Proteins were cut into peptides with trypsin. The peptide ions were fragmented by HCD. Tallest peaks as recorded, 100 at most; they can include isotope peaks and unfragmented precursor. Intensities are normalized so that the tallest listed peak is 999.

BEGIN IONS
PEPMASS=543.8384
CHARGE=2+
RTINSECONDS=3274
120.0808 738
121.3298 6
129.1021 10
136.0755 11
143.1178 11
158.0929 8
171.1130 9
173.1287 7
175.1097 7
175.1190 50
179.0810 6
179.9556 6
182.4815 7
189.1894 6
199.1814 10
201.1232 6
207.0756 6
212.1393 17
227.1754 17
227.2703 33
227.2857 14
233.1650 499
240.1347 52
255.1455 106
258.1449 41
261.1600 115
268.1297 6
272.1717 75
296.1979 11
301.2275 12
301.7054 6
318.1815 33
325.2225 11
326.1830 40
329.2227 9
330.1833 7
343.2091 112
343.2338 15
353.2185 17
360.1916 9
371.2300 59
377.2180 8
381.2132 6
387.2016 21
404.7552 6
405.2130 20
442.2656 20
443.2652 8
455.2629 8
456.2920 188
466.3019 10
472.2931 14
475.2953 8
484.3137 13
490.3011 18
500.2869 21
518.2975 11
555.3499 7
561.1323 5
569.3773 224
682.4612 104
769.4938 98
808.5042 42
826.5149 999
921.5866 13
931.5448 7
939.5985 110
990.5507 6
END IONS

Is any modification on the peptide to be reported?
Negative.

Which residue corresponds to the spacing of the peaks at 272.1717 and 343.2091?
The separation is 71.0374, consistent with alanine (A) at residue mass 71.0371.

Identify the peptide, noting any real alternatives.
{"FLGSLLIAPR": "99%"}

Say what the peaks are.
ion	m/z
Imm-F	120.0808
LG-CO internal	143.1178
y1-NH3	158.0929
LG internal	171.1130
SL-CO internal	173.1287
y1	175.1190
LL-CO internal	199.1814
SL internal	201.1232
LL internal	227.1754
a2	233.1650
LGS-H2O internal	240.1347
y2-NH3	255.1455
LGS internal	258.1449
b2	261.1600
y2	272.1717
b3	318.1815
y3-NH3	326.1830
y3	343.2091
LGSL internal	371.2300
a4	377.2180
b4-H2O	387.2016
y8-H2O++	404.7552
b4	405.2130
y4	456.2920
a5	490.3011
b5-H2O	500.2869
b5	518.2975
y5	569.3773
y6	682.4612
y7	769.4938
y8-H2O	808.5042
y8	826.5149
y9-H2O	921.5866
y9	939.5985

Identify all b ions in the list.
b2, b3, b4 and b5.

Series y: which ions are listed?
y1, y2, y3, y4, y5, y6, y7, y8 and y9.